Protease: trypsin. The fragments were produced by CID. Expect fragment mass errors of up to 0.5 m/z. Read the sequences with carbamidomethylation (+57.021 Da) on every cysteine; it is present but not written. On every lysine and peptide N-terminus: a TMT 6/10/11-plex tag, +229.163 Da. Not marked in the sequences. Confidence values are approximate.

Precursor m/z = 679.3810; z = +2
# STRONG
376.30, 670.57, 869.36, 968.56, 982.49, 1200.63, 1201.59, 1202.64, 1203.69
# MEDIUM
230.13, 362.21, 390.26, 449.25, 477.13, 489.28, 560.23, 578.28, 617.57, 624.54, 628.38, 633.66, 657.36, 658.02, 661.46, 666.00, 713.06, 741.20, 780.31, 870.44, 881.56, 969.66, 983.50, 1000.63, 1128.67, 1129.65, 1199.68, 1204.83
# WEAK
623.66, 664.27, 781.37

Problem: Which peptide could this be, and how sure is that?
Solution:
  CSTYQIK (0.99)

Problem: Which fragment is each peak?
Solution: y1 (376.30); y2 (489.28); y3 (617.57); y4 (780.31); y5 (881.56); y6 (968.56); b1 (390.26); b2 (477.13); b3 (578.28); b4 (741.20); b5 (869.36); b6 (982.49); b3-H2O (560.23); a1 (362.21); a2 (449.25); prec-H2O++ (670.57); y4 13C (781.37); b5 13C (870.44); y6 13C (969.66); b6 13C (983.50)

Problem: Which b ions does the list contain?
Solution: b1, b2, b3, b4, b5 and b6.

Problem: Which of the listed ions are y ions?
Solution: y1, y2, y3, y4, y5 and y6.